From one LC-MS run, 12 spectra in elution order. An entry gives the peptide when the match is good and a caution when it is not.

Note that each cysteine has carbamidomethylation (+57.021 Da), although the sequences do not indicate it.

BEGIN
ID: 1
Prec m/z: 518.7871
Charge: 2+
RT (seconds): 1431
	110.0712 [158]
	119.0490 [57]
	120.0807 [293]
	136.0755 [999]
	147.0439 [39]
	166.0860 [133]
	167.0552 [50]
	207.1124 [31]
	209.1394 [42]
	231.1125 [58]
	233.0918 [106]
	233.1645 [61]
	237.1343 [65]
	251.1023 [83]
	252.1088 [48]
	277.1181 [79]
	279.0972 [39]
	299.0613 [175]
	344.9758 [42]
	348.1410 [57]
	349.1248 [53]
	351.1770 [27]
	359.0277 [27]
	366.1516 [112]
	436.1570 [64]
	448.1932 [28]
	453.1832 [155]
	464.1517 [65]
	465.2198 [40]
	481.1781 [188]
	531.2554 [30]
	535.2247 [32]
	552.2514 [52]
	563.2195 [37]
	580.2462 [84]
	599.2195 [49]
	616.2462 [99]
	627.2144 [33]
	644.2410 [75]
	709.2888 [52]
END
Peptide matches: {"FLETEVKK[+43.0058]": "15%", "FLETEVK[+43.0058]K": "10%", "[+43.0058]-FLETEVKK": "5%"}
Ions assigned (top candidate): a2+ at 233.1645 | imm F at 120.0807

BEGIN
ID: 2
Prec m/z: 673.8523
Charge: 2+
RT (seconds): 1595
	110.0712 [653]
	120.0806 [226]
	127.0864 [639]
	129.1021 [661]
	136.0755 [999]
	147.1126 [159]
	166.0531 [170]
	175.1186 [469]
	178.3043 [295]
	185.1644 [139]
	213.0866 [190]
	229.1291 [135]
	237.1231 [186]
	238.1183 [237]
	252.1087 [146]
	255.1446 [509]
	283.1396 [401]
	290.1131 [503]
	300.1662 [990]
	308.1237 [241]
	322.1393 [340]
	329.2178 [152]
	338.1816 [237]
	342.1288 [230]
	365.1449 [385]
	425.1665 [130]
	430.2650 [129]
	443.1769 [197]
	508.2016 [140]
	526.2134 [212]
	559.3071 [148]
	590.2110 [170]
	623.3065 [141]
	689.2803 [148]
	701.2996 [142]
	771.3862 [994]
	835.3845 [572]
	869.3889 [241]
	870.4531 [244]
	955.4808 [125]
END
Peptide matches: {"AGK[+43.0058]LVPDETM[+15.9949]VK": "40%"}
Ions assigned: y1+ at 147.1126 | y5+ at 623.3065 | y7+ at 835.3845 | b3+ at 300.1662 | y1-H2O+ at 129.1021 | y3-CH4SO+ at 329.2178 | y4-CH4SO+ at 430.2650 | y5-CH4SO+ at 559.3071 | y7-CH4SO+ at 771.3862 | y8-CH4SO+ at 870.4531 | b3-NH3+ at 283.1396

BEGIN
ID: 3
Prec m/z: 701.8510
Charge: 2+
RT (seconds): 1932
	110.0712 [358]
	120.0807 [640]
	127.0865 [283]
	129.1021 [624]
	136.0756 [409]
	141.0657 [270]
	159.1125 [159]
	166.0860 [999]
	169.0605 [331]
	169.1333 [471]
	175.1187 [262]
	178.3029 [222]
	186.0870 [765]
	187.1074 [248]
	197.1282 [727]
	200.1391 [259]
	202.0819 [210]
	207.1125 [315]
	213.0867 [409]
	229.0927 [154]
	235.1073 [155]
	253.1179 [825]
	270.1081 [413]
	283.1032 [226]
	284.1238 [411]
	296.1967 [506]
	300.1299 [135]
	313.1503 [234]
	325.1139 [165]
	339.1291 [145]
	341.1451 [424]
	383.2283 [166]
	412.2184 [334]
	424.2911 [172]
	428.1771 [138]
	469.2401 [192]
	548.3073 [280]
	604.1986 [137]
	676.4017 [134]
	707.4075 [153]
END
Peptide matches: {"ANNSGPDAKPVVSF": "90%"}
Ions assigned: y1+ at 166.0860 | y2+ at 253.1179 | y5+ at 548.3073 | y6+ at 676.4017 | b2+ at 186.0870 | b3+ at 300.1299 | y2-H2O+ at 235.1073 | b2-NH3+ at 169.0605 | b3-NH3+ at 283.1032 | internal GPD at 270.1081 | internal PDA at 284.1238 | internal PVV at 296.1967 | internal GPDA at 341.1451 | internal PVVS at 383.2283 | internal PDAK at 412.2184 | internal KPVV at 424.2911 | imm F at 120.0807

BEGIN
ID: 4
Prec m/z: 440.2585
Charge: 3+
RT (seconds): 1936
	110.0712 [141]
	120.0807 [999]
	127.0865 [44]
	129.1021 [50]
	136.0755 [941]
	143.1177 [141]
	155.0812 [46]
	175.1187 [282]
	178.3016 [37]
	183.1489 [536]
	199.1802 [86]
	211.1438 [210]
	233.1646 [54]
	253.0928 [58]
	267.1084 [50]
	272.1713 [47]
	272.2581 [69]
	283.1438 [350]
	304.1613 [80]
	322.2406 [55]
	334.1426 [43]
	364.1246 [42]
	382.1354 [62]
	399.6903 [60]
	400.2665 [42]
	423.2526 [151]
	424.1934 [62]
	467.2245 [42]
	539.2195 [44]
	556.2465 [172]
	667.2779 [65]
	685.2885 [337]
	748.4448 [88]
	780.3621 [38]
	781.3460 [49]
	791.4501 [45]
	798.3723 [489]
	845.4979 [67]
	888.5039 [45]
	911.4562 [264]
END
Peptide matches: {"[+43.0058]-GLFLPGYKKPR": "30%", "GLFLPGYK[+43.0058]KPR": "10%"}
Ions assigned (top candidate): y1+ at 175.1187 | y2+ at 272.1713 | y3+ at 400.2665 | y6+ at 748.4448 | y7+ at 845.4979 | y7++ at 423.2526 | internal PG-CO at 127.0865 | internal PG at 155.0812 | internal LP-CO at 183.1489 | internal LP at 211.1438 | imm F at 120.0807 | imm Y at 136.0755

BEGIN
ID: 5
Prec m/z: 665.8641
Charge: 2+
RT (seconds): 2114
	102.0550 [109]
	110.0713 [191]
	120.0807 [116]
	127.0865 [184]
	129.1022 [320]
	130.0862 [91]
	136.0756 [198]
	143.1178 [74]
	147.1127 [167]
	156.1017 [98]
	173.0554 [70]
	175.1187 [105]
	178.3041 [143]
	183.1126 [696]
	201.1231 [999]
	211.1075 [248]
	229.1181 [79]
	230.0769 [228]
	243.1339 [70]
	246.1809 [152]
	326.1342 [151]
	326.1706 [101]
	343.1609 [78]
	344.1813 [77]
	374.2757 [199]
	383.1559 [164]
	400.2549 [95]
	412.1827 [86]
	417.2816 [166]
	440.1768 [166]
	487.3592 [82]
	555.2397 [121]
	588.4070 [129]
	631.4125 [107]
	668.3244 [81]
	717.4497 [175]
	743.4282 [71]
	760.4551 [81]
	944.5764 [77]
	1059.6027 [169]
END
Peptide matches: not identified

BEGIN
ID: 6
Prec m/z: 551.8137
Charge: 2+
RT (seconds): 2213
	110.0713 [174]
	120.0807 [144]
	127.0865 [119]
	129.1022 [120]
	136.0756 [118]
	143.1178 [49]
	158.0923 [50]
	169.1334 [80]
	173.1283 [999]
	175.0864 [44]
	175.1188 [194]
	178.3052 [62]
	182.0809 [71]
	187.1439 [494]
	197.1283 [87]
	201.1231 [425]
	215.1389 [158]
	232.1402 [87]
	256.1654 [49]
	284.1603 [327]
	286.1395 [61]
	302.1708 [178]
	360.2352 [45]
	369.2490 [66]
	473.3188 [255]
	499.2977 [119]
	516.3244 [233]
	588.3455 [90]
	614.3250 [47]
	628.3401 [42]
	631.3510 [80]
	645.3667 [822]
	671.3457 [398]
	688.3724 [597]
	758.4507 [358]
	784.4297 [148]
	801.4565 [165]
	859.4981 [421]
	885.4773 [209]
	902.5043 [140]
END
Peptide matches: {"SLTIGDLK[+43.0058]GR": "60%"}
Ions assigned: y1+ at 175.1188 | y2+ at 232.1402 | y4+ at 516.3244 | y5+ at 631.3510 | y6+ at 688.3724 | y7+ at 801.4565 | y8+ at 902.5043 | b2+ at 201.1231 | b3+ at 302.1708 | y1-NH3+ at 158.0923 | y4-NH3+ at 499.2977 | y5-NH3+ at 614.3250 | y6-NH3+ at 671.3457 | y7-NH3+ at 784.4297 | y8-NH3+ at 885.4773 | b3-H2O+ at 284.1603 | a2+ at 173.1283 | internal LT-CO at 187.1439 | internal LT-H2O at 197.1283 | internal LT at 215.1389 | internal IGD at 286.1395

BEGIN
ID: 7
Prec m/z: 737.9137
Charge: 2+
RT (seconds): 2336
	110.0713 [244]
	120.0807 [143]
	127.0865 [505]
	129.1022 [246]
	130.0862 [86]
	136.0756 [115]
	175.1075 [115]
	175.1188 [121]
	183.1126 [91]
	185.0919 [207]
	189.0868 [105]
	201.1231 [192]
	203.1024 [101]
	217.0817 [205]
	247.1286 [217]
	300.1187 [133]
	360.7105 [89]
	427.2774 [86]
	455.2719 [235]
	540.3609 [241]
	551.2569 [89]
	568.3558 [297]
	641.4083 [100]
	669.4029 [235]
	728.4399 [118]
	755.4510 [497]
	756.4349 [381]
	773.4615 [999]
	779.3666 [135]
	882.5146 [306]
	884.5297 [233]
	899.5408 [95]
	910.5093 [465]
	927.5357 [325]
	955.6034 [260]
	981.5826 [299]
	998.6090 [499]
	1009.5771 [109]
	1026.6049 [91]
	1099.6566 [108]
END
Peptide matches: {"RVQAITSK[+43.0058]VTTDL": "90%"}
Ions assigned: y2+ at 247.1286 | b4+ at 455.2719 | b5+ at 568.3558 | b6+ at 669.4029 | b7+ at 756.4349 | b8+ at 927.5357 | b9+ at 1026.6049 | b8-NH3+ at 910.5093 | b9-NH3+ at 1009.5771 | a4+ at 427.2774 | a5+ at 540.3609 | a6+ at 641.4083 | a7+ at 728.4399 | a8+ at 899.5408 | a9+ at 998.6090

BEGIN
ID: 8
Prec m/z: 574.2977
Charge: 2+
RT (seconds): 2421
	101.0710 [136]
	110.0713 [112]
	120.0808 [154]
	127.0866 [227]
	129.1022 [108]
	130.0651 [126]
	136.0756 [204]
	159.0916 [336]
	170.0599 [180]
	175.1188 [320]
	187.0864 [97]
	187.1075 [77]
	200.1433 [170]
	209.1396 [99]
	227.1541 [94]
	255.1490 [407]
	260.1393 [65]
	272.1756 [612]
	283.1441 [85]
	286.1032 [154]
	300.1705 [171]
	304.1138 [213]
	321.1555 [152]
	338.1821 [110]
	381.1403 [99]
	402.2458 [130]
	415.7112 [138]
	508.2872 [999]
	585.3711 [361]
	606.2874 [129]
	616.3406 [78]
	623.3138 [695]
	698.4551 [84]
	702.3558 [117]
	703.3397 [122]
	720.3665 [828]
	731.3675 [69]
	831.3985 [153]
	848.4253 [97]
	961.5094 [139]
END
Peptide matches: {"WLQPN[+0.9840]GLYR": "99%"}
Ions assigned: y1+ at 175.1188 | y2+ at 338.1821 | y4+ at 508.2872 | y5+ at 623.3138 | y6+ at 720.3665 | y7+ at 848.4253 | y8+ at 961.5094 | b2+ at 300.1705 | y2-NH3+ at 321.1555 | y5-NH3+ at 606.2874 | y6-NH3+ at 703.3397 | y7-NH3+ at 831.3985 | a2+ at 272.1756 | imm Q at 101.0710 | imm Y at 136.0756 | imm W at 159.0916

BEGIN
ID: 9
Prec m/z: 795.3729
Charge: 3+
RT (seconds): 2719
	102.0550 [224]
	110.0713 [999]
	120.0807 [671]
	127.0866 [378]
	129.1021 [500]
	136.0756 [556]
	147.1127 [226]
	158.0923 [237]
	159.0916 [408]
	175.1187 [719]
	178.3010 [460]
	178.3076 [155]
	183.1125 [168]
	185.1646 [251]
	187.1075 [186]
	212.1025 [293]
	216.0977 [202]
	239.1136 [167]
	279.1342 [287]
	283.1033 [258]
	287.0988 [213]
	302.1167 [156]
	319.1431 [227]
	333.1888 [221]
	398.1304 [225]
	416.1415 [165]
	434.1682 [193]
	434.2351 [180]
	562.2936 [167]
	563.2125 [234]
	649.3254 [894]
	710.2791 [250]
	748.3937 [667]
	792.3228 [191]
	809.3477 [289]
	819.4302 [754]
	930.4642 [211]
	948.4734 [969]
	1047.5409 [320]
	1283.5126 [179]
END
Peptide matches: {"M[+15.9949]K[+43.0058]DEFVIEGNDVEAVSQTSAR": "90%"}
Ions assigned: y1+ at 175.1187 | y3+ at 333.1888 | y4+ at 434.2351 | y5+ at 562.2936 | y6+ at 649.3254 | y7+ at 748.3937 | y8+ at 819.4302 | y9+ at 948.4734 | y10+ at 1047.5409 | b2+ at 319.1431 | b3+ at 434.1682 | b4+ at 563.2125 | b5+ at 710.2791 | b6+ at 809.3477 | y1-NH3+ at 158.0923 | y9-H2O+ at 930.4642 | b2-NH3+ at 302.1167 | b6-NH3+ at 792.3228 | internal VS at 187.1075 | internal SQ at 216.0977 | internal GND at 287.0988 | internal EGND at 416.1415 | imm E at 102.0550 | imm F at 120.0807

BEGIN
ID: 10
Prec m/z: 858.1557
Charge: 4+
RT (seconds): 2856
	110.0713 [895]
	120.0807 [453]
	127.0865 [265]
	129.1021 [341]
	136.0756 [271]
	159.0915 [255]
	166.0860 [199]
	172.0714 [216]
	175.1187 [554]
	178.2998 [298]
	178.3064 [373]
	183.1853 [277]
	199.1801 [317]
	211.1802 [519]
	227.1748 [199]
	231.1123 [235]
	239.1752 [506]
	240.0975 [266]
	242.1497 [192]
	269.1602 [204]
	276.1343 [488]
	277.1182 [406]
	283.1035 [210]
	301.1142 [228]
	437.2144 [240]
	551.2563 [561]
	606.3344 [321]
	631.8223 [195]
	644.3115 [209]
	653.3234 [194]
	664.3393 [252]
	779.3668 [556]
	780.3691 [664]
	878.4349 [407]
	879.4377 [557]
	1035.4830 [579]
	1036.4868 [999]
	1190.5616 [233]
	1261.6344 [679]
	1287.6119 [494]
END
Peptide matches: none found

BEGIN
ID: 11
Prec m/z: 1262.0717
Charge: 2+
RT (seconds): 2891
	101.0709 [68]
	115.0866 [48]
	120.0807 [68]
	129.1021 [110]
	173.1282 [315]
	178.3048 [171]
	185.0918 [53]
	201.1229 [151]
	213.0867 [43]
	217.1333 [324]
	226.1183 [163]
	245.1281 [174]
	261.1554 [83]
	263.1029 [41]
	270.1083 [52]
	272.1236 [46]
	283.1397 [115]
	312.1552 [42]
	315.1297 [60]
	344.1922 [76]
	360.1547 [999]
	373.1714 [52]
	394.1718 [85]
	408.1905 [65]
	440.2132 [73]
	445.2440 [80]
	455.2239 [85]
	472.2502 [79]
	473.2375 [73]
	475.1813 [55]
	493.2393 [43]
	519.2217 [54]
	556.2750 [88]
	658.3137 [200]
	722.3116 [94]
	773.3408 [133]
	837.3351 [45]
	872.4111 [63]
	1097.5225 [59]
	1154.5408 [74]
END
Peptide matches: {"TVGDPFDLTTEQGPQVDGEQM[+15.9949]NK selected as M+1": "90%"}
Ions assigned: y2+ at 261.1554 | y3+ at 408.1905 | y6+ at 722.3116 | y7+ at 837.3351 | b2+ at 201.1229 | b4+ at 373.1714 | y1-H2O+ at 129.1021 | y3-CH4SO+ at 344.1922 | y4-CH4SO+ at 472.2502 | y4-NH3+ at 519.2217 | y6-CH4SO+ at 658.3137 | y7-CH4SO+ at 773.3408 | y8-CH4SO+ at 872.4111 | y10-CH4SO+ at 1097.5225 | y11-CH4SO+ at 1154.5408 | a2+ at 173.1282 | imm Q at 101.0709 | imm F at 120.0807

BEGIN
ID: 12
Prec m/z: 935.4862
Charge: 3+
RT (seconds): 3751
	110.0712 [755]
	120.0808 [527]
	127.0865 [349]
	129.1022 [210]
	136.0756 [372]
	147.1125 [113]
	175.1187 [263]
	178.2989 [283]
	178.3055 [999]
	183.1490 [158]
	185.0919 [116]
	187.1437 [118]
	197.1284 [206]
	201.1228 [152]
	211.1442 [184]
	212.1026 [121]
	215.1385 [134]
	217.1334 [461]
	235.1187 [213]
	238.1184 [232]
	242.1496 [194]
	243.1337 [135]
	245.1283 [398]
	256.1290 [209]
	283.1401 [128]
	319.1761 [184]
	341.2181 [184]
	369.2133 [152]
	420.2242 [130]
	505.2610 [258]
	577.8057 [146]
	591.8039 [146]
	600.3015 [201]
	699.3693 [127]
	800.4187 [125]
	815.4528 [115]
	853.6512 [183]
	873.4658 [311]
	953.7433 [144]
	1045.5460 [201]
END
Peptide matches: {"FK[+43.0058]TVVSYDTLELPFFTPSAISAAEK": "25%"}
Ions assigned: y1+ at 147.1125 | y5+ at 505.2610 | y9+ at 873.4658 | b2+ at 319.1761 | b3+ at 420.2242 | y1-H2O+ at 129.1022 | imm F at 120.0808 | imm Y at 136.0756

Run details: Sample from Scylla paramamosain. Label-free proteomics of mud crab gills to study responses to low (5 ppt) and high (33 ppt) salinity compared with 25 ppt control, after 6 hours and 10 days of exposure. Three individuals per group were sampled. For digestion, trypsin was used. Spectra from Orbitrap Fusion Lumos, fragmentation method HCD.